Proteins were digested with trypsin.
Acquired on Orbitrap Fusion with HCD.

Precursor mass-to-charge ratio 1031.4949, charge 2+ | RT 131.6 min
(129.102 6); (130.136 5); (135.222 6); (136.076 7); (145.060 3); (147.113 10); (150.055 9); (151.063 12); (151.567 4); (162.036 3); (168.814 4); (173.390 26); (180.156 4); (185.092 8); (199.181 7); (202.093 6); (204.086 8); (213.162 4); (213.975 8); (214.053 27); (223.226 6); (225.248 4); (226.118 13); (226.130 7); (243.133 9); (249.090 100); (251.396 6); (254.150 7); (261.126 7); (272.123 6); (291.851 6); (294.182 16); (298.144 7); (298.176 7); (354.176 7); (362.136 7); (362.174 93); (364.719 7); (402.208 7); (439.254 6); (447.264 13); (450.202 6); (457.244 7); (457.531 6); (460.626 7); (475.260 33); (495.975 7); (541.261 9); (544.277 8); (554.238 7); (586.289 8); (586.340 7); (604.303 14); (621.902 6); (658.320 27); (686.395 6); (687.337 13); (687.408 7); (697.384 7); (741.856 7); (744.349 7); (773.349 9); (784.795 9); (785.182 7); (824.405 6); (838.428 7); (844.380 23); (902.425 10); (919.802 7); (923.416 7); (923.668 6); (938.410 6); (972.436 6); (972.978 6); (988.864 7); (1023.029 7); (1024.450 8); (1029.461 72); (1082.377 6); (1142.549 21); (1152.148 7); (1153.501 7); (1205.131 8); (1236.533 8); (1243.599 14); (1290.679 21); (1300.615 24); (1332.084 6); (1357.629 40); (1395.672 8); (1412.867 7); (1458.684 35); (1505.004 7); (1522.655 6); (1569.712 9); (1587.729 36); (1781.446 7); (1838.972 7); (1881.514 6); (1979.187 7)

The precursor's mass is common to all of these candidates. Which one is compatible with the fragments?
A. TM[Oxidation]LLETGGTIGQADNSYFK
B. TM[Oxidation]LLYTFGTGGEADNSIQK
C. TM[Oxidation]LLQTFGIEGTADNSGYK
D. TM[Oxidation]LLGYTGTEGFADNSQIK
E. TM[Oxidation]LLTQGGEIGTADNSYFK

Choice A, TM[Oxidation]LLETGGTIGQADNSYFK. Matched b and y ions stand at 19 for A, 5 for B, 5 for C, 5 for D and 11 for E.

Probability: 0.99
Fragment ions:
147.11,y1
294.18,y2
457.24,y3
544.28,y4
658.32,y5
773.35,y6
844.38,y7
972.44,y8
1029.46,y9
1142.55,y10
1243.60,y11
1300.62,y12
1357.63,y13
1458.68,y14
1587.73,y15
249.09,b2
362.17,b3
475.26,b4
604.30,b5
129.10,y1-H2O
1569.71,y15-H2O
185.09,b2-CH4SO
298.18,b3-CH4SO
586.29,b5-H2O
687.34,b6-H2O
902.43,b9-H2O
447.26,a4
243.13,int. LE
261.13,int. M[Oxidation]L
136.08,immonium Y